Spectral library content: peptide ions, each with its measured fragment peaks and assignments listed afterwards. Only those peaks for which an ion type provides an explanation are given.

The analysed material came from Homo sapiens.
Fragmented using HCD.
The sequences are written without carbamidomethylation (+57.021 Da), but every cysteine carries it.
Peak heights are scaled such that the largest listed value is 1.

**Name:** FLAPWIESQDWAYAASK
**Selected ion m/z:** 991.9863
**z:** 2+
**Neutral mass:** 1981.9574
mz RelativeIntensity Ion
141.102 0.05 AP-CO internal
147.113 0.12 y1
159.092 0.18 Imm-W
169.097 0.06 AP internal
233.164 0.42 a2
234.145 0.20 y2
256.144 0.42 PW-CO internal
261.159 0.54 b2
284.139 1.00 PW internal
305.181 0.23 y3
332.196 0.07 b3
355.174 0.07 APW internal
376.219 0.33 y4
397.222 0.35 PWI internal
468.260 0.06 LAPW internal
526.265 0.16 PWIE internal
539.284 0.23 y5
610.323 0.23 y6
796.393 0.29 y7
826.390 0.39 y14^2
826.891 0.50 y14^2 iso1
861.907 0.13 y15^2
911.424 0.22 y8
1022.448 0.05 y9-NH3
1039.489 0.18 y9
1126.525 0.70 y10
1237.559 0.05 y11-H2O
1238.564 0.06 y11-H2O iso1
1255.557 0.87 y11
1368.644 0.60 y12
1554.711 0.19 y13
1651.756 0.27 y14
Probability: 0.99

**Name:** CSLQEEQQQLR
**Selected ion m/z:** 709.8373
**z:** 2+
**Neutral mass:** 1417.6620
mz RelativeIntensity Ion
101.072 0.09 Imm-Q
102.055 0.18 Imm-E
133.043 0.19 a1
173.129 0.06 SL-CO internal
175.119 0.45 y1
201.123 0.11 SL internal
220.075 0.28 a2
230.059 0.06 b2-H2O
242.150 0.08 LQ internal
248.070 0.47 b2
288.202 0.07 y2
343.144 0.51 b3-H2O
361.154 0.37 b3
416.260 0.23 y3
472.190 0.06 b4-NH3
489.214 0.06 b4
544.317 0.24 y4
601.227 0.07 b5-NH3
618.251 0.05 b5
672.385 0.32 y5
701.328 0.11 p-NH3^2
801.427 0.49 y6
912.448 0.05 y7-H2O
930.466 1.00 y7
1041.489 0.21 y8-NH3
1058.518 0.69 y8
1171.611 0.38 y9
1258.637 0.09 y10
Probability: 0.99

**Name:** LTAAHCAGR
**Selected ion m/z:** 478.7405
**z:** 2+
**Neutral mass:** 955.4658
mz RelativeIntensity Ion
110.071 0.31 Imm-H
112.086 0.04 Imm-R-NH3
145.097 0.17 TA-CO internal
155.081 0.04 TA-H2O internal
157.108 0.03 y1-H2O
158.092 0.04 y1-NH3
173.092 0.18 TA internal
175.119 0.23 y1
181.108 0.05 AH-CO internal
187.144 0.45 a2
197.128 0.50 b2-H2O
209.103 0.18 AH internal
215.139 0.19 b2
232.140 0.06 y2
244.129 0.05 TAA internal
268.165 0.41 b3-H2O
280.140 0.11 AAH internal
289.096 0.03 CAG internal
298.096 0.08 HC internal
300.637 0.17 y5^2
303.177 0.18 y3
336.155 0.07 y6^2
369.133 0.04 AHC internal
371.673 0.08 y7^2
381.187 0.06 TAAH internal
413.195 0.03 y8-H2O^2
422.197 0.09 y8^2
446.182 0.07 y4-NH3
463.207 0.99 y4
466.276 0.06 a5
494.272 0.03 b5
583.239 0.06 y5-NH3
600.266 0.82 y5
654.279 0.05 y6-NH3
671.304 0.65 y6
725.313 0.05 y7-NH3
742.340 1.00 y7
825.375 0.03 y8-H2O
843.386 0.32 y8
Probability: 0.99